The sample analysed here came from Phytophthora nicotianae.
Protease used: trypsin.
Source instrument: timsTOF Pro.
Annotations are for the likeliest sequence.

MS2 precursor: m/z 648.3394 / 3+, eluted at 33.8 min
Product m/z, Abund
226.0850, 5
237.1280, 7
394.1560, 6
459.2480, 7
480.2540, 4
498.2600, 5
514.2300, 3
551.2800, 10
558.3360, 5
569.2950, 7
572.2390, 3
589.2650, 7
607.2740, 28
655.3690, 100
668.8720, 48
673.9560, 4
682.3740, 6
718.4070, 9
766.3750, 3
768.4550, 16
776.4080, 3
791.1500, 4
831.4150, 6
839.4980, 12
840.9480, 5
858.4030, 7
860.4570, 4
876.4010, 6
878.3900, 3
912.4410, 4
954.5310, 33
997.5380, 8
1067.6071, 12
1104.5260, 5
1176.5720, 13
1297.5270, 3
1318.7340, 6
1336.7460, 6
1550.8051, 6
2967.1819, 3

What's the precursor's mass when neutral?
That works out to 1941.996 Da: (m/z − 1.00728) × 3.

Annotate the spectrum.
459.2480 is y3 +FHR; 655.3690 is y5 +PV; 768.4550 is y6 +I; 839.4980 is y7 +A; 954.5310 is y8 +D; 1067.6071 is y9 +L; 1336.7460 is y12 +PAT; 668.8720 is y12++; 718.4070 is y13++ +V; 394.1560 is b3 +TYE; 607.2740 is b5 +NV; 876.4010 is b8 +PAT; 1104.5260 is b10 +LD; 1318.7340 is y12-H2O; 589.2650 is b5-H2O; 858.4030 is b8-H2O; 237.1280 is a2; 498.2600 is PATLD internal; 569.2950 is PATLDA internal

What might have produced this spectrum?
TYENVPATLDAIPVFHR (near certain)

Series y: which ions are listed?
y3, y5, y6, y7, y8, y9, y12 and y13.

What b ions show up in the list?
b3, b5, b8 and b10.

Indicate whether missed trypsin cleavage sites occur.
No missed cleavages.

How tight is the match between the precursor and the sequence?
The calculated m/z is 648.3389, so the error is +0.8 ppm.